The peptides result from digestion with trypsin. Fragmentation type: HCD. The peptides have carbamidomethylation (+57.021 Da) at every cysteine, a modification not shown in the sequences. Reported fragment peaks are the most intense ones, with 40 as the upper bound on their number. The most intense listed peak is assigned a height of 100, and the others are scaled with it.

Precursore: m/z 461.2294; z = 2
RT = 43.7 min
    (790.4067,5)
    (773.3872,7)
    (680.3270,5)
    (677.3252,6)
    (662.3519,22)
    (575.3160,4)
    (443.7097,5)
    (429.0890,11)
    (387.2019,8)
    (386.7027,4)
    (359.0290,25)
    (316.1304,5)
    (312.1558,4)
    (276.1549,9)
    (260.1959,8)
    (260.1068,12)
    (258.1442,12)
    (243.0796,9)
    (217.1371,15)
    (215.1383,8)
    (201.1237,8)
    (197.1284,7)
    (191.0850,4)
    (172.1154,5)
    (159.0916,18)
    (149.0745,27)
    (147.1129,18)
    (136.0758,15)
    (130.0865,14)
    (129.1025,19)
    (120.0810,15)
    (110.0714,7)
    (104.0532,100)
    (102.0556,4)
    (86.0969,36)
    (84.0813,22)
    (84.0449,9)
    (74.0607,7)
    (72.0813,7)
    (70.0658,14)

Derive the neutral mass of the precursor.
(m/z − 1.00728) × 2 = 920.444 Da.

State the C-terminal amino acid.
That is lysine (K).

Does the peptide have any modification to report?
No, there is none to report.

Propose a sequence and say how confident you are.
MQSLWEK
Match probability: 99%

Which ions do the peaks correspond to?
imm(E-H2O) 84.0449 | imm(K-NH3) 84.0813 | imm(L/I) 86.0969 | imm(E) 102.0556 | imm(M) 104.0532 | y1-H2O 129.1025 | y1-NH3 130.0865 | y1 147.1129 | imm(W) 159.0916 | int. SL 201.1237 | b2-NH3 243.0796 | y2-H2O 258.1442 | b2 260.1068 | y2 276.1549 | int. WE 316.1304 | y6-H2O++ 386.7027 | int. SLW 387.2019 | y4 575.3160 | y5 662.3519 | y6-NH3 773.3872 | y6 790.4067

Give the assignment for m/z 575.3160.
What appears at m/z 575.3160 is y4, namely the last 4 residues (LWEK), charge 1+.

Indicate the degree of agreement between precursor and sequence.
The calculated value is m/z 461.2286, and the resulting error is +1.8 ppm.

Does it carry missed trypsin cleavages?
None present.